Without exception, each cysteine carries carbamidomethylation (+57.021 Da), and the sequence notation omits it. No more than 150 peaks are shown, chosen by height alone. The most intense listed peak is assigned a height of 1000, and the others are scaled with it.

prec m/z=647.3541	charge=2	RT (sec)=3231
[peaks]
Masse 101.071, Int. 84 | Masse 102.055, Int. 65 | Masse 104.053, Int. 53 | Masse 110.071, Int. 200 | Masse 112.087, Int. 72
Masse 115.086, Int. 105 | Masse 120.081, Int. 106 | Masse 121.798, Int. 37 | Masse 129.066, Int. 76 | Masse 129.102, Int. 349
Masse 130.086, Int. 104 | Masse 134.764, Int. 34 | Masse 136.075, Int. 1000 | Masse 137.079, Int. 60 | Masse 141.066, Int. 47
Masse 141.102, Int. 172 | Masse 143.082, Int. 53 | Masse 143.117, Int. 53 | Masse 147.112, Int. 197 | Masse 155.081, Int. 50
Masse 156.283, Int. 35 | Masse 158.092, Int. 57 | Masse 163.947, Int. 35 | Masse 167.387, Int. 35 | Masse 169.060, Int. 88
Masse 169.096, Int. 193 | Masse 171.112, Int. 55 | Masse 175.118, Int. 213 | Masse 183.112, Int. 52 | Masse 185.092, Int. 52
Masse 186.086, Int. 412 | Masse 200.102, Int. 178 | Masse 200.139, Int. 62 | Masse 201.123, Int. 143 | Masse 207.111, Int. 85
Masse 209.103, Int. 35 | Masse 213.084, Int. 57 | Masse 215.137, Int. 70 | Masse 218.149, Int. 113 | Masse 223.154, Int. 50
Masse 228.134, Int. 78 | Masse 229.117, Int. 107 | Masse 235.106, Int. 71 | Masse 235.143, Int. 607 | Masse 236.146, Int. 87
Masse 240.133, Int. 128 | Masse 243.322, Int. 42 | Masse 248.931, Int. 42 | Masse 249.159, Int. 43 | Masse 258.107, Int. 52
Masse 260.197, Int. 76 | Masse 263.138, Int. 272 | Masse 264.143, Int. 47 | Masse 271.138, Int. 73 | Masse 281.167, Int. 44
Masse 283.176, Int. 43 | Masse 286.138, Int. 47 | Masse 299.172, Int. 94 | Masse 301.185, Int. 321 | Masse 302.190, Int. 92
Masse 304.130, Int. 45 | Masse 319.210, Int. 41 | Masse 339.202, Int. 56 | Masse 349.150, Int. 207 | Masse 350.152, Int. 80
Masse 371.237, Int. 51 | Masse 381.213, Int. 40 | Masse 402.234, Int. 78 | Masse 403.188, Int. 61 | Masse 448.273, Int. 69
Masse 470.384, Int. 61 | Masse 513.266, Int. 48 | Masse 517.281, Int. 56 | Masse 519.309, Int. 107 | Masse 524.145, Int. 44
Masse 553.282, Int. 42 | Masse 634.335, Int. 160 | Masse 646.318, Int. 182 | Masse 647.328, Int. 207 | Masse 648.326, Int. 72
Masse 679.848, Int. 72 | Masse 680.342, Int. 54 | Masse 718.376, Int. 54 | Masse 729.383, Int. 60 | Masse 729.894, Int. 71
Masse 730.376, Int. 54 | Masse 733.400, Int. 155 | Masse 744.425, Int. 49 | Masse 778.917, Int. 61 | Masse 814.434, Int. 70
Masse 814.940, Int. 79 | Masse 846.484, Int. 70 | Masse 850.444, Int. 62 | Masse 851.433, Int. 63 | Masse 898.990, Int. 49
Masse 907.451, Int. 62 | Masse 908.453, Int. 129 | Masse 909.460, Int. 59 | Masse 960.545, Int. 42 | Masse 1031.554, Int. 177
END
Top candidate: VYANLVDASTLK [very strong]
Modified residues: none
Elemental formula: C58H96N14O19
Theoretical neutral mass: 1292.6976 Da
Error: -3.1 ppm
Bond coverage: 9 of 11
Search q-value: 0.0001
Taxon: Nitrospira moscoviensis
Annotated peaks:
129.102 → y1-H2O
130.086 → y1-NH3
136.075 → imm Y
137.079 → imm Y 13C
147.112 → y1
235.143 → a2
236.146 → a2 13C
260.197 → y2
263.138 → b2
264.143 → b2 13C
286.138 → VDA internal
349.150 → YAN internal
350.152 → YAN internal 13C
448.273 → y4
519.309 → y5
634.335 → y6
733.400 → y7
846.484 → y8
960.545 → y9
1031.554 → y10

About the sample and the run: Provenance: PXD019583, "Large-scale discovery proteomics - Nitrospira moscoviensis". The sample material stems from Nitrospira moscoviensis. The sample: run type: fraction series; strain: M-1; genome: NZ_CP011801.1; material: cells; medium: NOB mineral salts medium with nitrite; setting: membrane bioreactor, steady state; extract: soluble protein fraction, high pH reversed-phase fractionated; fraction: high pH fraction 4. Proteins were digested with trypsin. The instrument used was Q Exactive.